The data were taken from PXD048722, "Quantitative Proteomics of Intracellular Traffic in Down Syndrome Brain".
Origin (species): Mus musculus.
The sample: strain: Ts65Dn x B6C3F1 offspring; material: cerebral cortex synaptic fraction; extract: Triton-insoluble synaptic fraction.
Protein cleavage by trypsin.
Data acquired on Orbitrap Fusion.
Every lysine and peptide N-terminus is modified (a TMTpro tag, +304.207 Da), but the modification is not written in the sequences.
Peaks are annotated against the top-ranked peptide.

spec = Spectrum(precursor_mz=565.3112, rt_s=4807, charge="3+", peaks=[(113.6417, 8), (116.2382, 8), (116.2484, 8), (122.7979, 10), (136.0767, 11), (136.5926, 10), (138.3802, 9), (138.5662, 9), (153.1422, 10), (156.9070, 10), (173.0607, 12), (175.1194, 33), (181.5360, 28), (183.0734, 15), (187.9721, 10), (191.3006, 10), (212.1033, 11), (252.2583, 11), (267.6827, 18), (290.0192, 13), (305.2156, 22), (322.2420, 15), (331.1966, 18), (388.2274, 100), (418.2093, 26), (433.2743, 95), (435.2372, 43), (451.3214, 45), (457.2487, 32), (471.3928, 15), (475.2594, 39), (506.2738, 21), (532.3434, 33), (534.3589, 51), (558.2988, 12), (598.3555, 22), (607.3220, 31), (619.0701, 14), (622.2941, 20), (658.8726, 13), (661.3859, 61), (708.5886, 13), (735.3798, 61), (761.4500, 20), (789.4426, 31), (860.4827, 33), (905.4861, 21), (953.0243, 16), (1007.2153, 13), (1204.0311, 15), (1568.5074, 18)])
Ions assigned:
433.2743 b1
735.3798 y6
661.3859 b3
435.2372 y3
175.1194 y1
532.3434 b2
860.4827 b5
789.4426 b4
607.3220 y5
418.2093 y3-NH3
305.2156 intact tag
905.4861 y8
506.2738 y4
761.4500 a4
136.0767 Y immonium
Rank 1: QVEQAVQTAPYR, almost certain, 99%
Modified residues: only the fixed ones
Calculated mass: 1692.9120 Da
Error: -0.1 ppm
Matched intensity: 44%
Cleavages seen: 10 of 11
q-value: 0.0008
Residues whose order the peaks leave open: P10-Y11